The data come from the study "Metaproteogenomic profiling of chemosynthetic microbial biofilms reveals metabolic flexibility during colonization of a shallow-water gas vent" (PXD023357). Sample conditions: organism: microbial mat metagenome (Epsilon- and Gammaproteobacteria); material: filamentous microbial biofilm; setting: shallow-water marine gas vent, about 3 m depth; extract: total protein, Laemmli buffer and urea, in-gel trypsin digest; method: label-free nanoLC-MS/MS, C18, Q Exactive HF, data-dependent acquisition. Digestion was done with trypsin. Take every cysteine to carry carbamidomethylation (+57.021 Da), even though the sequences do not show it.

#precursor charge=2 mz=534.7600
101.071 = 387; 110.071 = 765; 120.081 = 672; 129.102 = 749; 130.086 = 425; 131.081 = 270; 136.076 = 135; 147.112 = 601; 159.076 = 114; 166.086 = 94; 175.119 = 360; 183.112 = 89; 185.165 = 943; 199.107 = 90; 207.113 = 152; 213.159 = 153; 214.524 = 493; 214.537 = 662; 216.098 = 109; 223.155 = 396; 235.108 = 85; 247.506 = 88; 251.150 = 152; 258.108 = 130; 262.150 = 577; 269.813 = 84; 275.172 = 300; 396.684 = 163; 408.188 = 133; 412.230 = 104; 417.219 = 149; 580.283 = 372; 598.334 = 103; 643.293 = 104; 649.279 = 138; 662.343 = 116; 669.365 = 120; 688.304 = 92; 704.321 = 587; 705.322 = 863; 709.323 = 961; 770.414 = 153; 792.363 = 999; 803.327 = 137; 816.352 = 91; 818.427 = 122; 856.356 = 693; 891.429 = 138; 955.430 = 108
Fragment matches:
y1: 175.119
y3: 417.219
y4: 580.283
y5: 709.323
y6: 856.356
y7: 955.430
b2: 213.159
y6-CH4SO: 792.363
y7-CH4SO: 891.429
a2: 185.165
imm. Q: 101.071
imm. Y: 136.076
Assignment: IVM[+15.9949]EYQNR (confidence 99%)
Formula: C45H73N13O15S
Intensity explained: 35%
Backbone bonds with an ion: 6 of 7
Order not fixed by the main ion series: Q6-N7